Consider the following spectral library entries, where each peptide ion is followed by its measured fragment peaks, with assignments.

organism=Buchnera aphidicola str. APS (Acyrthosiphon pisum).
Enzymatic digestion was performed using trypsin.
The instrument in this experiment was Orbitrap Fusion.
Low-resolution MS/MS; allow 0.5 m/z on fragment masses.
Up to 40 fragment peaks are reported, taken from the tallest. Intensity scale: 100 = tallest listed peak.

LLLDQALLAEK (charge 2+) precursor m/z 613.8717
120.11 41
129.17 35 y1-H2O
130.12 17
136.05 48
147.16 29 y1
157.16 21
169.16 24
175.18 15
183.06 19
185.17 20
199.18 100 a2
200.15 15
213.18 18
227.20 72 b2
228.39 21
244.12 17
249.26 17
283.15 23
297.17 16
299.12 18
310.92 22
315.10 15
340.20 16 b3
342.21 16
347.17 27 y3
355.26 17
357.28 36
428.29 17
444.46 16 y8²⁺
454.27 26
460.33 28 y4
524.24 15
541.32 22
595.43 17
605.15 15 p-H2O²⁺
772.48 15 y7
887.56 57 y8
916.55 17
1000.76 77 y9
1001.69 21 y9 isotope
Confidence in the match: 0.99

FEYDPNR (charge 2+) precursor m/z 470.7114
110.24 5
120.08 90
121.09 4
129.16 16
130.19 6
136.12 11 Y immonium
147.08 7
175.13 16 y1
186.02 8
187.11 7
211.14 4
212.18 4
215.25 4
219.14 10
244.19 4
249.13 40 a2
250.13 4
272.20 4 y2-NH3
277.14 12 b2
327.60 7
352.21 4
357.21 4
368.34 5
369.26 14 y3-NH3
386.27 100 y3
387.29 9 y3 isotope
428.24 4
446.36 7
492.36 4
501.32 8 y4
517.34 14
527.46 5
630.33 10
654.40 9
664.37 31 y5
665.30 7 y5 isotope
694.45 6
725.43 4
726.47 4
793.36 12 y6
Confidence in the match: 0.99

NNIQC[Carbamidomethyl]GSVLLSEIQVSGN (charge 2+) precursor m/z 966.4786
133.04 70 y1
136.09 33
159.06 28
173.08 43
185.12 28
200.16 56
201.16 30
213.16 27
227.33 32
228.16 61
229.16 94 b2
242.14 56
277.16 42 y3
342.23 52 b3
355.24 33
376.32 28 y4
388.18 54
398.25 37
458.37 32
470.26 50 b4
486.28 32
502.32 38
504.29 53 y5
529.33 33
550.30 31
584.91 30
615.33 100
616.33 36
697.24 44
729.35 38
855.52 32 b8-H2O
856.47 60 b8-NH3
869.56 61
870.55 28
873.37 29 b8
931.58 29
968.95 36
970.19 27
986.62 33 b9
1271.74 36
Confidence in the match: 0.99

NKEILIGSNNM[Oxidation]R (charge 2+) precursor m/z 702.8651
129.15 90
130.06 22
147.02 42
199.24 31
200.18 29
201.12 97
226.26 22 b2-NH3
229.10 100
240.15 24
243.19 23 b2
258.14 35
328.25 41
355.22 22 b3-NH3
372.31 30 b3
492.41 21
503.83 25
539.44 37
588.99 53
590.21 25
598.49 22 b5
603.28 23
630.32 42
645.62 18
650.68 22
685.53 21
694.45 83
743.52 24
749.38 19
807.43 32 y7
856.47 40
857.54 18
878.45 60
879.44 28
920.55 26 y8
969.63 24 b9
1006.47 32
1007.55 22
1077.53 65
1078.55 45
1098.68 25
Confidence in the match: 0.99

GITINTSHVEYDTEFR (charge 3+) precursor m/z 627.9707
120.10 22 F immonium
129.16 20
143.15 100 a2
171.21 31 b2
175.14 17 y1
177.10 15
185.16 14
187.16 58
188.08 15
215.29 21
228.17 15
242.11 25
244.21 27 a3
254.20 14 b3-H2O
272.20 14 b3
322.22 22 y2
474.61 19
475.48 17
548.35 16
552.33 28 y4
598.49 36 y9²⁺
641.42 14
719.35 25
740.62 16 y12-H2O²⁺
741.38 17
742.49 24
743.48 19
749.54 66 y12²⁺
805.76 15 y13²⁺
806.58 24
830.53 20 y6
831.50 14
832.49 21
856.61 53 y14²⁺
857.48 19
948.43 15
959.53 48 y7
960.55 26 y7 isotope
1058.55 35 y8
1059.55 20 y8 isotope
Confidence in the match: 0.99